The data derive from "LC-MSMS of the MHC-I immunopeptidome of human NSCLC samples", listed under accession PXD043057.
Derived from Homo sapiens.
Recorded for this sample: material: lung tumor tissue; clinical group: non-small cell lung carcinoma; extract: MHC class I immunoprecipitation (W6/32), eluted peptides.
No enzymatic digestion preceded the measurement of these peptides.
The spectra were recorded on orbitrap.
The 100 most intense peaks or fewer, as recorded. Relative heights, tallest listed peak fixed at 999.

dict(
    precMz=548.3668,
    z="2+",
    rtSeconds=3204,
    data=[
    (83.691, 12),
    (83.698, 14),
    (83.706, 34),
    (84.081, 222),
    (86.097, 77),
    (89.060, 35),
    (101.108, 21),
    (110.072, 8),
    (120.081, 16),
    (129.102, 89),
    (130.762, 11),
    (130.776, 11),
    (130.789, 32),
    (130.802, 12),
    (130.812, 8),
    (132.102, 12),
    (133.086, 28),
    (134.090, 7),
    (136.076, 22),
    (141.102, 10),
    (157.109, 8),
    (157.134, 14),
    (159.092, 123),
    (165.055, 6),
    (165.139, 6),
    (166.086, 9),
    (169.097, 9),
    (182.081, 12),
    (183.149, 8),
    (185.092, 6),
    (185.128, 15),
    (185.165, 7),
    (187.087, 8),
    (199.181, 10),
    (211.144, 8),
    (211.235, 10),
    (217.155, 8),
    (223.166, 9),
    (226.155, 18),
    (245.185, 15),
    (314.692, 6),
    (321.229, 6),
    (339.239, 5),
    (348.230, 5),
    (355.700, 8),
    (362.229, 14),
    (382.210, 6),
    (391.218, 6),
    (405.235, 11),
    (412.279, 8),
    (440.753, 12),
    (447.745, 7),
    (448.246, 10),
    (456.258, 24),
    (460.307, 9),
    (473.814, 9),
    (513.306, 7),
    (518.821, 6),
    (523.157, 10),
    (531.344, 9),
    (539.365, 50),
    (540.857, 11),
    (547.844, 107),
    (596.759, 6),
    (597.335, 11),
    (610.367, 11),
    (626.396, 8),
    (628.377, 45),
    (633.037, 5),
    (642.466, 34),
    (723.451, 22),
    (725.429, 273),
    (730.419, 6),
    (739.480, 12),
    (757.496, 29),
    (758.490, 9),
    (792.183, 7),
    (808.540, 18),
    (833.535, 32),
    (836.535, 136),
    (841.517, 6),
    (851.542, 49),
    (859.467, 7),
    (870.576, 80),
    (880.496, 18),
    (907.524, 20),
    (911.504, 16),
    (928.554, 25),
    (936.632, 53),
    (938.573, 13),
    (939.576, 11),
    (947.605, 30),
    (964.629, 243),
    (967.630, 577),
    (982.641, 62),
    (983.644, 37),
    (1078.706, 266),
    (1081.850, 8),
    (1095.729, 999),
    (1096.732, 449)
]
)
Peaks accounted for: 84.081 = imm. K-NH3, 86.097 = imm. L/I, 101.108 = a1, 132.102 = y1, 226.155 = b2, 245.185 = y2, 321.229 = b3-H2O, 339.239 = b3, 473.814 = b8-H2O²⁺, 539.365 = precursor-H2O²⁺, 610.367 = b5, 642.466 = y5, 723.451 = PLDRKL internal, 739.480 = y6-H2O, 757.496 = y6, 833.535 = b7-H2O, 851.542 = b7, 870.576 = y7, 936.632 = a8, 947.605 = b8-NH3, 964.629 = b8, 967.630 = y8, 1095.729 = precursor, 1096.732 = precursor+i
Sequence: KPLDRKLIL 0.98
Mods: none
Elemental formula: C51H94N14O12
Mass error: +1.4 ppm
Share of listed intensity explained: 61%
Bond coverage: 7 of 8
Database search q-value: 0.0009
Protein's organism: Homo sapiens
Precursor neutral mass: 1094.719 Da
Residues the ladder does not order: K6-L7